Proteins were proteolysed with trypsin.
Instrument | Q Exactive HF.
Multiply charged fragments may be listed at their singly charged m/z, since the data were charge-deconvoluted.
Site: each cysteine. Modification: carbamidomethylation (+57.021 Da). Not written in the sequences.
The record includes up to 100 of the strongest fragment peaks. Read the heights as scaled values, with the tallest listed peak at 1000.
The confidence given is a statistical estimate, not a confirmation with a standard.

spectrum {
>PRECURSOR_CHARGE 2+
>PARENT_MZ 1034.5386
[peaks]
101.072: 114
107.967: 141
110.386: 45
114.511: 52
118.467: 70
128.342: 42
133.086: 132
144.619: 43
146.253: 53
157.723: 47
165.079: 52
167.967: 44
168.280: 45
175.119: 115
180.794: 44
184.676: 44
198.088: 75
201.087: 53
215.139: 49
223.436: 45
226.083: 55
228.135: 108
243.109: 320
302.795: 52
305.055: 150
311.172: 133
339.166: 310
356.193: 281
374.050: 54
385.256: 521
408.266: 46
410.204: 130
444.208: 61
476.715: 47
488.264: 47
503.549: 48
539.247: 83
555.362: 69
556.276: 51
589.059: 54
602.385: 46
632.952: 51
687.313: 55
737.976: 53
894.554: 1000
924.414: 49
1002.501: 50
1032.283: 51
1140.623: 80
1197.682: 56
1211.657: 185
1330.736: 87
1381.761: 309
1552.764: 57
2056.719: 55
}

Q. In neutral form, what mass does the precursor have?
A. Multiplying (m/z − 1.00728) by 2 gives a neutral mass of 2067.063 Da.

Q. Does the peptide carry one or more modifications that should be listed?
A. None to report.

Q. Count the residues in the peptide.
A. The peptide is 19 residues long.

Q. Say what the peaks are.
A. 175.119: y1; 385.256: y3; 555.362: y5; 894.554: y8; 1140.623: y10; 1211.657: y11; 1381.761: y13; 243.109: b2; 356.193: b3; 556.276: b5; 687.313: b6; 226.083: b2-NH3; 339.166: b3-NH3; 410.204: b4-NH3; 539.247: b5-NH3; 101.072: a1; 201.087: internal-AE; 228.135: internal-NL

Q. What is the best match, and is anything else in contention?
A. QNLAEMGLAMDPNKAVPLR
Assignment confidence: 0.99

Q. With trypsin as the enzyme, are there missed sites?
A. n = 1; after K14.

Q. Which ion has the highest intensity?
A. That peak, m/z 894.554, is y8: the last 8 residues (PNKAVPLR), charge 1+.

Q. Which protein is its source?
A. Nucleolar protein 16 (Nop16, Q9CPT5), residues 51 to 69.